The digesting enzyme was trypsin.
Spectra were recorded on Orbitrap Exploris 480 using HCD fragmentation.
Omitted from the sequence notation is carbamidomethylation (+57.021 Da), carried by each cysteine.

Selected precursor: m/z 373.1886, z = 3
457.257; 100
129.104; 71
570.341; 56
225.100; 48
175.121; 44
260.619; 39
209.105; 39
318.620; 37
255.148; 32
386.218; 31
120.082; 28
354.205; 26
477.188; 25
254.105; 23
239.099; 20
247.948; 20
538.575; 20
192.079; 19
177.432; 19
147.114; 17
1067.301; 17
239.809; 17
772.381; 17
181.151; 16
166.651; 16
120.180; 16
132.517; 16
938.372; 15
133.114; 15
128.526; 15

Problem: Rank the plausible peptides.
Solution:
1) AHDSHLANPR 0.99

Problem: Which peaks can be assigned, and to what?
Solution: 175.121: y1 | 386.218: y3 | 457.257: y4 | 570.341: y5 | 354.205: y6(2+) | 209.105: b2 | 255.148: y2-NH3 | 477.188: int(HDSH)